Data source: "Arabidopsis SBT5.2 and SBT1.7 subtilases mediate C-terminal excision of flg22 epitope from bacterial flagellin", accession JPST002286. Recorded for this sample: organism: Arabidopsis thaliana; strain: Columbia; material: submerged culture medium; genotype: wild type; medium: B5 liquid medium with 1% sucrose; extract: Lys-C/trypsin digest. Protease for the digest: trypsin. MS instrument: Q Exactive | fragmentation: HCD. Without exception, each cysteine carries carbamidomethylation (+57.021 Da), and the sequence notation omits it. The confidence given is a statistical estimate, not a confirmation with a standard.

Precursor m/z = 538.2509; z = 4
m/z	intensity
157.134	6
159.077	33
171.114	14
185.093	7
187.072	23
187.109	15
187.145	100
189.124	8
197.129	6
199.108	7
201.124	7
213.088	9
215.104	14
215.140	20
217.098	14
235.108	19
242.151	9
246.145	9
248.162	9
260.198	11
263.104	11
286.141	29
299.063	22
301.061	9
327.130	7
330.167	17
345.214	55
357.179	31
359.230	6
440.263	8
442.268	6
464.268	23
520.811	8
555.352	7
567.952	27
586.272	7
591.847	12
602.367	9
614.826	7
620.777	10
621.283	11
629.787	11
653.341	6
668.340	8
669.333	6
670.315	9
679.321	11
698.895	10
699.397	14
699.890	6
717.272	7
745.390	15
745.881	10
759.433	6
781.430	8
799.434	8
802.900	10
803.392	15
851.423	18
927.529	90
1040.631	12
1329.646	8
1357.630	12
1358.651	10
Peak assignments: 345.21 [y3+] | 159.08 [a2+] | 567.95 [y14+++] | 187.07 [b2+] | 851.42 [y14++] | 745.39 [y12++] | 802.90 [y13++] | 248.16 [y2+] | 614.83 [y10++] | 327.13 [internal-PDN]
Assignment: GEFDPDNFFRHEQSVPTK - highly likely, 90%
Mods: none
Molecular formula: C96H136N26O31
Theoretical neutral mass: 2148.9865 Da
Share of listed intensity explained: 21%
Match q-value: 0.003
Observed mass: 2148.974 Da
Order not shown by the fragments: G1-E2, F3-D4, N7-F8, F9-V15, T17-K18